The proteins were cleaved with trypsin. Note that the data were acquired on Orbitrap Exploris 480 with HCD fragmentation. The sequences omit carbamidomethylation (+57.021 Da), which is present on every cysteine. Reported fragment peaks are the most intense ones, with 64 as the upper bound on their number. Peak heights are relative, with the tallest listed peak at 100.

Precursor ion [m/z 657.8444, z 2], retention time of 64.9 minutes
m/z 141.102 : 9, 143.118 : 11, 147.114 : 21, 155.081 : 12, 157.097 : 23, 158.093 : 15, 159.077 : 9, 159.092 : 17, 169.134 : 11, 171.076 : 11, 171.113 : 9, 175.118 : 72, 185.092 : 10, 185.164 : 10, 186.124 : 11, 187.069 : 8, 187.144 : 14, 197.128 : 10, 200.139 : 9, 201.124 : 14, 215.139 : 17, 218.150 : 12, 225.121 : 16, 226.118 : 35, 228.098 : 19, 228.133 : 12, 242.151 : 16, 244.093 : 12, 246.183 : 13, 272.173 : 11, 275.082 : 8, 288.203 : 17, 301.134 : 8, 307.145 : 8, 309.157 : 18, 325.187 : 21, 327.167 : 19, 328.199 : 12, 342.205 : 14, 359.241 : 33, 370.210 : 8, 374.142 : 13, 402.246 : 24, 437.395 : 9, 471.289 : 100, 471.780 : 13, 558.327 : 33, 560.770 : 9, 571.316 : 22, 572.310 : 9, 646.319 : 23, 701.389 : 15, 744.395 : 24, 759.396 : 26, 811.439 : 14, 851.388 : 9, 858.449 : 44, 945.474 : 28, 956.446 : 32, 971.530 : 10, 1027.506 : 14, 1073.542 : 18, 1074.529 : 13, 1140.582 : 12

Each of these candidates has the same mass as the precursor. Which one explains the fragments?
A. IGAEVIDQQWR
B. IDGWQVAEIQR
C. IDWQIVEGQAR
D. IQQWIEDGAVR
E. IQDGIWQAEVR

The answer is IQQWIEDGAVR, option D. Tally of matched b and y ions: 5 for A, 2 for B, 2 for C, 9 for D and 4 for E.

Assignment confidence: high
What each peak is: 158.09: y1-17 | 159.09: imm W | 175.12: y1 | 225.12: b2-17 | 228.13: GAV internal | 242.15: b2 | 244.09: DGA internal | 328.20: y3-17 | 370.21: b3 | 402.25: y4 | 646.32: y6 | 759.40: y7 | 945.47: y8 | 1073.54: y9 | 1140.58: b10